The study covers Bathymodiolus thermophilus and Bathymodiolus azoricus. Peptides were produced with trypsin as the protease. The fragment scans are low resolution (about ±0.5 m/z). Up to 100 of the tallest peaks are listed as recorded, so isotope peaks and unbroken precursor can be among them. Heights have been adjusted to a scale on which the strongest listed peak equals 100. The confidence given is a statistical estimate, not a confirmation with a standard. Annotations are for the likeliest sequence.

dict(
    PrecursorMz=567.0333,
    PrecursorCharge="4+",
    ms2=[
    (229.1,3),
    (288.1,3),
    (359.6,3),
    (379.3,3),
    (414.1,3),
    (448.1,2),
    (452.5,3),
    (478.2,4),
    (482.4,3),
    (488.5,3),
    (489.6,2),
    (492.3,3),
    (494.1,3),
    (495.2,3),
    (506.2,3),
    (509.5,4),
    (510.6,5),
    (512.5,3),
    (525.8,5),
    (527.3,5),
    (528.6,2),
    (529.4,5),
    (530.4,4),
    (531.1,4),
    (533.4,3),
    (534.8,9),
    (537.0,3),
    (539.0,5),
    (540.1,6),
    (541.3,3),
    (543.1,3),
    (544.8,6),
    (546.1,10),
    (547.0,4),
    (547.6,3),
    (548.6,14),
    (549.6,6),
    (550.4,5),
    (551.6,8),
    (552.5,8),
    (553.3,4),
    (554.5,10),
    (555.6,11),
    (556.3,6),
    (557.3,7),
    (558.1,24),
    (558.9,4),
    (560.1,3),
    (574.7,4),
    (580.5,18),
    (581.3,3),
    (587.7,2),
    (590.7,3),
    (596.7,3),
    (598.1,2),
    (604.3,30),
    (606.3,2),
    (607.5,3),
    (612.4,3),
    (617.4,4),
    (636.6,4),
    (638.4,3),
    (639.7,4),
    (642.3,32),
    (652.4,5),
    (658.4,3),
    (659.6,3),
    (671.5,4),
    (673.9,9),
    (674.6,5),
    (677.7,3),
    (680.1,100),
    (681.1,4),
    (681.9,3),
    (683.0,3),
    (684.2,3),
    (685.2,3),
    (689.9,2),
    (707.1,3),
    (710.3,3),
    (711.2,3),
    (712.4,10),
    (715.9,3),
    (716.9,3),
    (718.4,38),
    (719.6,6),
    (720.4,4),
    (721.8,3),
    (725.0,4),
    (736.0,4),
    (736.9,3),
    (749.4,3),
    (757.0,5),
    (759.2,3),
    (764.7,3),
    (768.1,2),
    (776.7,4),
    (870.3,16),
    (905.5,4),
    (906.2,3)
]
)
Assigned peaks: 229.1 (b2) | 527.3 (b5) | 551.6 (b10-H2O^2) | 580.5 (y15^3) | 604.3 (y16^3) | 642.3 (y17^3) | 673.9 (y18-H2O^3) | 680.1 (y18^3) | 718.4 (y6) | 719.6 (y6 iso1) | 870.3 (y15^2)
Peptide: IDLNAPEEHTLQSVTFEHGK - confident, 98%
PTMs: none
Elemental formula: C99H153N27O34
Calculated mass: 2264.1073 Da
Intensity explained: 41%
Bonds covered: 5 of 19
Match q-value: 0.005
Residues the ladder does not order: I1-D2, P6-V14, T15-K20